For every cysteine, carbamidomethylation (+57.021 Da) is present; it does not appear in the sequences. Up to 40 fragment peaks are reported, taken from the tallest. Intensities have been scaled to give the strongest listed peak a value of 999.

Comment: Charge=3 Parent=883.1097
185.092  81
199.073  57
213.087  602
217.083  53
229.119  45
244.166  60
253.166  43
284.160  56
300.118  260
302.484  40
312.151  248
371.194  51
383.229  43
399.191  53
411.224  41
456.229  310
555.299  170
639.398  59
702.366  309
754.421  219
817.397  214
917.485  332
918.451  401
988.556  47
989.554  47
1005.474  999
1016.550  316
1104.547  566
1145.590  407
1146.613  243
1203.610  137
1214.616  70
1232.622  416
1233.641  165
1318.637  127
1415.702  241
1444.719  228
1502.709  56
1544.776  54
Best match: LRQQIDYVESPDVVSTDFVGSHR - 0.99
Modified residues: none | Calculated monoisotopic mass: 2646.3038 Da | Precursor mass error: +1.3 ppm | Matched intensity: 87% | Bonds covered: 15 of 22 | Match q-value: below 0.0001 | Order not shown by the fragments: L1-I5, G20-R23
Assigned peaks: 1005.474 = y9 | 213.087 = internal PD | 1104.547 = y10 | 1232.622 = b10 | 1145.590 = b9 | 918.451 = y8 | 917.485 = b7 | 1016.550 = b8 | 456.229 = y4 | 702.366 = y6 | 300.118 = internal SPD | 1415.702 = y13 | 1444.719 = b12 | 754.421 = b6 | 817.397 = y7 | 555.299 = y5 | 1203.610 = y11 | 1318.637 = y12 | 185.092 = internal SP | 1214.616 = b10-H2O | 639.398 = b5 | 199.073 = internal ES-H2O | 1502.709 = y14 | 217.083 = internal ES | 989.554 = a8 isotope | 988.556 = a8 | 229.119 = internal ID | 253.166 = b2-NH3 | 411.224 = internal PDVV

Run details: Source species: Microbacterium sp. Conditions of this sample: strain: HG3. The protease used was trypsin. Instrument of acquisition: Q Exactive HF.